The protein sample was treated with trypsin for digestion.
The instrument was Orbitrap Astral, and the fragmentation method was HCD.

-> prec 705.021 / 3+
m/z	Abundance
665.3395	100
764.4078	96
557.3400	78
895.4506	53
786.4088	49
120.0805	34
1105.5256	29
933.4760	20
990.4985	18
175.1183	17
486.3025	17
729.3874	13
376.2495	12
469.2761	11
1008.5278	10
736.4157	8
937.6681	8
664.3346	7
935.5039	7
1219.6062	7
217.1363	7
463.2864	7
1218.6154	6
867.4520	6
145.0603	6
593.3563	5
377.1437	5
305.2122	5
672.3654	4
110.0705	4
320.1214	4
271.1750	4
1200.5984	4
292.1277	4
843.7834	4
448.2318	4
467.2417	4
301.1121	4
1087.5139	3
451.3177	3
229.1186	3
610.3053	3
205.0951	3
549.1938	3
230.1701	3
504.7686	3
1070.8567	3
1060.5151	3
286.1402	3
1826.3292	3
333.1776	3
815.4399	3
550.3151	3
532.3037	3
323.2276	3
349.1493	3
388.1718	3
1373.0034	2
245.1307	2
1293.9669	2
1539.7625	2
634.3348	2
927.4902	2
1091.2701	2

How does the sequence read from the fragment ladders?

Since the precursor at m/z 705.021 has charge 3+, its neutral mass is 2112.041 Da.

y series, C-terminal end first, starting from the mass of water plus a proton (19.018):
y1 175.1183: +156.1005 = R
y? 486.3025: +311.1842 = a gap, left open
y? 557.3400: +71.0375 = A
y? 672.3654: +115.0254 = D
y? 729.3874: +57.0220 = G
y? 786.4088: +57.0214 = G
y? 933.4760: +147.0672 = F
y? 990.4985: +57.0225 = G
y? 1105.5256: +115.0271 = a gap consistent with D
y? 1218.6154: +113.0898 = L/I
Step from the last y ion to MH+: 894.43 = a gap, left open

b series, read from the N-terminus, starting from a proton (1.007):
b1 376.2495: +375.2422 = A with the terminal +304.21
b2 463.2864: +87.0369 = S
b3 550.3151: +87.0287 = S
b4 665.3395: +115.0244 = D
b5 764.4078: +99.0683 = V
b6 895.4506: +131.0428 = M
b7 1008.5278: +113.0772 = L/I

What the steps support is [TMTpro]-ASSDVML[115.0271]GFGGDA[311.1842]R; they leave the rest open. Read L as L or I.

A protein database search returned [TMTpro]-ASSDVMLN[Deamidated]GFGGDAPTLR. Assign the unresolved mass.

N[Deamidated] accounts for the 115.0271 gap (calc. 115.027).
PTL accounts for the 311.1842 gap (calc. 311.185).
Total: 2112.048 Da calculated, 2112.041 Da from the precursor.

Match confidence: 99%
Annotated peaks: 175.1183 y1, 486.3025 y4, 557.3400 y5, 672.3654 y6, 729.3874 y7, 786.4088 y8, 933.4760 y9, 467.2417 y9++, 990.4985 y10, 1105.5256 y11, 1218.6154 y12, 376.2495 b1, 463.2864 b2, 550.3151 b3, 665.3395 b4, 764.4078 b5, 895.4506 b6, 1008.5278 b7, 271.1750 y2-NH3, 469.2761 y4-NH3, 1087.5139 y11-H2O, 1200.5984 y12-H2O, 532.3037 b3-H2O, 736.4157 a5, 867.4520 a6, 205.0951 int GF, 217.1363 int ML-CO, 229.1186 int LN[Deamidated], 245.1307 int ML, 286.1402 int LN[Deamidated]G, 301.1121 int GGDA, 320.1214 int N[Deamidated]GF, 377.1437 int N[Deamidated]GFG, 120.0805 F immonium, 305.2122 tag ion